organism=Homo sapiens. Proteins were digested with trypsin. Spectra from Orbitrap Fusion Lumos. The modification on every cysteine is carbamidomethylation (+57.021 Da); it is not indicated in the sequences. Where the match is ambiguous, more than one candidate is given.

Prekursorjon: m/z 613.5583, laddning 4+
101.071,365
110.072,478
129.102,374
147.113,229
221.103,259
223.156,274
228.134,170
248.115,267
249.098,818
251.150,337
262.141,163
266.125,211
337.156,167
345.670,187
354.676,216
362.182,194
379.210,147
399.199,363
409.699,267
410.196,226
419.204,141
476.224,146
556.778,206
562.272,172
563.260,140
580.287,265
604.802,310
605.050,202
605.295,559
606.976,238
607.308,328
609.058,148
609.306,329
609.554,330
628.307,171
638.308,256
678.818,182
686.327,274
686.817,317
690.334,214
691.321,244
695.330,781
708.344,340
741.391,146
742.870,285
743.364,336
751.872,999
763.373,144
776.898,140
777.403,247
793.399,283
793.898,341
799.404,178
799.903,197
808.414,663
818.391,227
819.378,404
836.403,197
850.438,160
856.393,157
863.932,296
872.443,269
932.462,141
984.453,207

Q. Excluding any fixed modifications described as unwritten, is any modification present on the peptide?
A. The answer is no.

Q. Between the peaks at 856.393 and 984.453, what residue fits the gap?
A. A gap of 128.060 fits glutamine (Q), residue mass 128.059.

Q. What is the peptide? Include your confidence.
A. QHLGGSQQLLNYKQEGRDHDK (prob. 0.99)

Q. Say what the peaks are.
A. 101.071 (a1); 110.072 (Imm-H); 129.102 (y1-H2O); 147.113 (y1); 223.156 (internal HL-CO); 228.134 (internal LN); 248.115 (b2-H2O); 249.098 (b2-NH3); 251.150 (internal HL); 262.141 (y2); 266.125 (b2); 345.670 (b7-H2O 2+); 354.676 (b7 2+); 362.182 (b3-NH3); 379.210 (b3); 399.199 (y3); 409.699 (b8-H2O 2+); 410.196 (b8-NH3 2+); 419.204 (b4-NH3); 476.224 (b5-NH3); 556.778 (y9 2+); 562.272 (b6-H2O); 563.260 (b6-NH3); 580.287 (b6); 609.058 (precursor-H2O 4+); 609.306 (precursor-NH3 4+); 609.554 (precursor-NH3 4+ M+1); 638.308 (y10 2+); 686.327 (y11-H2O 2+); 686.817 (y11-NH3 2+); 690.334 (b7-H2O); 691.321 (b7-NH3); 695.330 (y11 2+); 708.344 (b7); 742.870 (y12-H2O 2+); 743.364 (y12-NH3 2+); 751.872 (y12 2+); 799.404 (y13-H2O 2+); 799.903 (y13-NH3 2+); 808.414 (y13 2+); 818.391 (b8-H2O); 819.378 (b8-NH3); 836.403 (b8); 856.393 (y7); 863.932 (y14-NH3 2+); 872.443 (y14 2+); 932.462 (b9-NH3); 984.453 (y8)

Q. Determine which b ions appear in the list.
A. b2, b3, b6, b7 and b8.

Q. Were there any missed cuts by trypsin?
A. Missed cleavages: 2; C-terminal to K13 and R17.